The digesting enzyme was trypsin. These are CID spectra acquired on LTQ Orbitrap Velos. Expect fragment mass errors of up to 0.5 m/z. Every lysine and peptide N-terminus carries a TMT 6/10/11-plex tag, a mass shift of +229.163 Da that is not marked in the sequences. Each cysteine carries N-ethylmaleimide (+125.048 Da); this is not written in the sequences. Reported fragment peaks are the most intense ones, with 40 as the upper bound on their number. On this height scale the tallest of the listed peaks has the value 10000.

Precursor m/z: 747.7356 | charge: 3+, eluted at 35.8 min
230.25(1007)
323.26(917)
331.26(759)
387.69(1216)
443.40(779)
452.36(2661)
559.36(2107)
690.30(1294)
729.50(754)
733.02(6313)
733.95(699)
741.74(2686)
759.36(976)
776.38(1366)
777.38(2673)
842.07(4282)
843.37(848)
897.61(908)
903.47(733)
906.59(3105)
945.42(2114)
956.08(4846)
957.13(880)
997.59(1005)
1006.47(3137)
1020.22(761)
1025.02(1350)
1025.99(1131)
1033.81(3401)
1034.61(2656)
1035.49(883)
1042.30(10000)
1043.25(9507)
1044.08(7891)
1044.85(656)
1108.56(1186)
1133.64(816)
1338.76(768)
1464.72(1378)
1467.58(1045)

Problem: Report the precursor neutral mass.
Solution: 2240.185 Da, from (m/z − 1.00728) × 3.

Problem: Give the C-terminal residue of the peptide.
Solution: Arginine, i.e. R.

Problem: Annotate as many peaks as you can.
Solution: y3²⁺ (323.26), b1 (331.26), y4²⁺ (387.69), y5-H2O²⁺ (443.40), y5²⁺ (452.36), b3 (559.36), b4 (690.30), y10²⁺ (733.02), parent-H2O³⁺ (741.74), b5-H2O (759.36), y11²⁺ (776.38), b5 (777.38), y12²⁺ (842.07), y13-H2O²⁺ (897.61), y5 (903.47), y13²⁺ (906.59), b7 (945.42), y14²⁺ (956.08), b14-H2O²⁺ (1025.02), b14²⁺ (1033.81), b8 (1108.56), y7 (1133.64), b10 (1338.76), y10 (1464.72), b11 (1467.58)

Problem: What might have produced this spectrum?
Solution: TVEMSPAYTEEELKR - 99%